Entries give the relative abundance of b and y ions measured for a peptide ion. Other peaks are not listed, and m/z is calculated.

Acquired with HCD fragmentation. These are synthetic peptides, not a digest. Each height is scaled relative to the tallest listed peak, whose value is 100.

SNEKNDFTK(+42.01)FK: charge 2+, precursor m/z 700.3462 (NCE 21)
147.113	26	y1
202.082	27	b2
294.181	38	y2
331.125	45	b3
459.220	18	b4
464.287	24	y3
535.287	55	y8++
553.759	9	b9++
565.334	27	y4
573.263	15	b5
599.809	59	y9++
627.293	10	b10++
656.830	21	y10++
688.290	43	b6
712.403	48	y5
827.430	29	y6
835.358	10	b7
936.406	11	b8
941.473	100	y7
1069.568	29	y8
1106.511	32	b9
1198.610	14	y9
1253.580	23	b10

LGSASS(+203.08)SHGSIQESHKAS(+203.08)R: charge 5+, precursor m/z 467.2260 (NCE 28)
171.113	100	b2
401.214	27	y5++
444.730	28	y6++
509.252	12	y7++
513.922	46	y12+++
536.267	47	y3
542.933	10	y13+++
573.281	10	y8++
599.619	35	b16+++
664.362	51	y4
701.850	70	y11++
770.379	42	y12++
801.421	16	y5
813.895	16	y13++
898.924	39	b16++

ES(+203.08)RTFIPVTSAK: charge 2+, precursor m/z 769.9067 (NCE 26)
147.113	31	y1
218.150	27	y2
305.182	38	y3
406.230	39	y4
567.295	15	b8++
602.351	98	y6
705.385	100	y11++
715.435	5	y7
824.378	5	b5
862.503	5	y8
937.463	84	b6
1133.584	36	b8
1234.631	17	b9
1321.663	12	b10
1392.701	24	b11